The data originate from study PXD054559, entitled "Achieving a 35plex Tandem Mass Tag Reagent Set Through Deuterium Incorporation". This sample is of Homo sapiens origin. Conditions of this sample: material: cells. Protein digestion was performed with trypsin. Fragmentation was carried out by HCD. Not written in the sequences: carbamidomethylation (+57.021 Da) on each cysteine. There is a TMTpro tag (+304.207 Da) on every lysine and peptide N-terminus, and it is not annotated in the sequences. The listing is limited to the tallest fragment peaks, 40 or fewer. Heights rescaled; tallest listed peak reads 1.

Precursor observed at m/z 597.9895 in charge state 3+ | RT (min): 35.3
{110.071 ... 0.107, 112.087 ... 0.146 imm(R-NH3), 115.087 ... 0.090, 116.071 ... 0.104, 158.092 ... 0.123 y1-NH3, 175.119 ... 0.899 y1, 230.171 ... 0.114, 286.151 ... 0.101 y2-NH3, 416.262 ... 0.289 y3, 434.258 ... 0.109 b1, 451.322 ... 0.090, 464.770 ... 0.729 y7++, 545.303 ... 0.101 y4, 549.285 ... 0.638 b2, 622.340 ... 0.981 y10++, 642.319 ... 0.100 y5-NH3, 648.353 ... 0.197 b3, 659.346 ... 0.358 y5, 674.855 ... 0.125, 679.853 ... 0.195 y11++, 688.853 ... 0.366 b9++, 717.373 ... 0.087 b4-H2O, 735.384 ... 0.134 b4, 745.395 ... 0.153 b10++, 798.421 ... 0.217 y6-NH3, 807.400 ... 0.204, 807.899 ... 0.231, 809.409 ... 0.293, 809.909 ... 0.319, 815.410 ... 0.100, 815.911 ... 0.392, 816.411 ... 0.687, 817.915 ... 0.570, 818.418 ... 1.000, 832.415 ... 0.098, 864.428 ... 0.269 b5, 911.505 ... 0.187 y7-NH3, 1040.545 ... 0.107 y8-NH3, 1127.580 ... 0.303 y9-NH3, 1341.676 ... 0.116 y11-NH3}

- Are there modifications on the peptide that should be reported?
  No reportable modification.

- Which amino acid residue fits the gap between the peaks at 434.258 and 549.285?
  The gap amounts to 115.027; the matching residue is aspartate (D) at residue mass 115.027.

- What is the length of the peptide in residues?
  It has 12 residues.

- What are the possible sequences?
  EDVSELRNELQR (0.99)

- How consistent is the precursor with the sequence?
  A theoretical m/z of 597.9889 puts the error at +1.1 ppm.

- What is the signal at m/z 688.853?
  That peak, m/z 688.853, is b9++: the first 9 residues (EDVSELRNE), charge 2+.